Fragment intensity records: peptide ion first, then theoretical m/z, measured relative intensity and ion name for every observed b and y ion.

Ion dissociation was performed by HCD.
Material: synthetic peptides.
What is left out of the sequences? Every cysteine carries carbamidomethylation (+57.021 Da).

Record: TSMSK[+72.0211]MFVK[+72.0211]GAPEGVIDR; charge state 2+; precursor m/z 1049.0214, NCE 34
175.119 = 0.45 <y1>
189.087 = 0.04 <b2>
290.146 = 0.07 <y2>
320.127 = 0.04 <b3>
403.230 = 0.14 <y3>
559.320 = 0.21 <y5>
607.276 = 0.06 <b5>
785.415 = 0.86 <y7>
856.452 = 0.13 <y8>
913.474 = 1.00 <y9>
1113.590 = 0.79 <y10>
1212.658 = 0.49 <y11>
1359.727 = 0.61 <y12>
1490.767 = 0.30 <y13>
1690.883 = 0.07 <y14>

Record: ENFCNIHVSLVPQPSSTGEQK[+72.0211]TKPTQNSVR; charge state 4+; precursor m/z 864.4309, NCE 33
175.119 = 0.14 <y1>
244.093 = 0.04 <b2>
475.262 = 0.05 <y4>
639.661 = 0.05 <y17+++>
772.905 = 0.06 <y13++>
801.421 = 0.45 <y7>
823.429 = 0.07 <y14++>
847.449 = 0.03 <y23+++>
866.945 = 0.11 <y15++>
910.461 = 0.11 <y16++>
929.516 = 0.09 <y8>
958.987 = 1.00 <y17++>
1030.564 = 0.13 <y9>
1071.543 = 0.27 <y19++>
1230.680 = 0.06 <y10>

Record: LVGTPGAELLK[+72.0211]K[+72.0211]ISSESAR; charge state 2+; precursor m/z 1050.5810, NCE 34
175.119 = 0.96 <y1>
213.160 = 0.44 <b2>
270.181 = 0.19 <b3>
333.188 = 0.23 <y3>
371.229 = 0.13 <b4>
549.263 = 0.17 <y5>
636.295 = 0.72 <y6>
749.379 = 0.54 <y7>
865.470 = 0.46 <y15++>
949.495 = 0.79 <y8>
1149.611 = 0.77 <y9>
1262.695 = 0.57 <y10>
1375.779 = 0.33 <y11>
1504.822 = 0.33 <y12>
1575.859 = 0.12 <y13>
1632.880 = 0.21 <y14>
1729.933 = 1.00 <y15>
1888.002 = 0.06 <y17>

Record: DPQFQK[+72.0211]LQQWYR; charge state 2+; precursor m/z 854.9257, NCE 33
175.119 = 0.39 <y1>
213.087 = 0.17 <b2>
338.182 = 0.33 <y2>
341.146 = 0.56 <b3>
488.214 = 0.23 <b4>
524.262 = 0.38 <y3>
616.273 = 0.16 <b5>
652.320 = 0.51 <y4>
780.379 = 0.72 <y5>
816.389 = 0.20 <b6>
893.463 = 0.92 <y6>
929.473 = 0.06 <b7>
1057.531 = 0.03 <b8>
1093.579 = 0.98 <y7>
1221.637 = 0.98 <y8>
1368.706 = 1.00 <y9>
1496.765 = 0.17 <y10>

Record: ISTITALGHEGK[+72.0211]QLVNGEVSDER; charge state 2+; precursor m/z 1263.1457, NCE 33
175.119 = 0.52 <y1>
304.162 = 0.66 <y2>
905.396 = 0.12 <y8>
913.437 = 0.07 <y16++>
1004.464 = 0.09 <y9>
1023.547 = 0.08 <b10>
1117.548 = 0.09 <y10>
1245.607 = 0.06 <y11>
1408.743 = 0.10 <b13>
1502.745 = 1.00 <y13>
1631.787 = 0.07 <y14>